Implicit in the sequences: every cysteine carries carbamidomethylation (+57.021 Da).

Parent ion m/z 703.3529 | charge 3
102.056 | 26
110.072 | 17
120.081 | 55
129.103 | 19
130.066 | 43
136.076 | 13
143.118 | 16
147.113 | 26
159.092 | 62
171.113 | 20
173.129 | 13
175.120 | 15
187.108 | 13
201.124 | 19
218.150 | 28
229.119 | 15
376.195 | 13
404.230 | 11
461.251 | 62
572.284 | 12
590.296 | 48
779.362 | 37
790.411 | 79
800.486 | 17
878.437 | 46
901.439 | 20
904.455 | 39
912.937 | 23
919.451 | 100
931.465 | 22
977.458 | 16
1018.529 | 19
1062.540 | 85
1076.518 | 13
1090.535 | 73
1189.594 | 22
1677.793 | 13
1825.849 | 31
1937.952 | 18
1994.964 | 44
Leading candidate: LGLFDRDSWVESLEGWAK
Confidence: confident
Theoretical neutral mass: 2107.0375 Da; Precursor error: -0.3 ppm; Intensity explained: 76%; Bond coverage: 13 of 17; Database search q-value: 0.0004; Measured neutral mass: 2107.037 Da; Order taken from the database: D5-S8, S12-L13
Labelled peaks:
y8	919.451
a9	1062.540
y7	790.411
b9	1090.535
Imm-W	159.092
y4	461.251
Imm-F	120.081
y5	590.296
y17	1994.964
b8	904.455
y2	218.150
y1	147.113
Imm-E	102.056
y15^2	912.937
b10	1189.594
b2	171.113
y8-H2O	901.439
y2-NH3	201.124
y9	1018.529
y1-H2O	129.103
y16	1937.952
a2	143.118
int VE	229.119
y14	1677.793
y5-H2O	572.284
y3	404.230

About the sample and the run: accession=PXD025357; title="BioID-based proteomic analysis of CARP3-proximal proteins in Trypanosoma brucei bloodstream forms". Source species: Trypanosoma brucei. The digestion used trypsin. MS/MS acquired on Q Exactive. These are deconvoluted peaks, so an ion of higher charge, the precursor included, can appear at its 1+ m/z.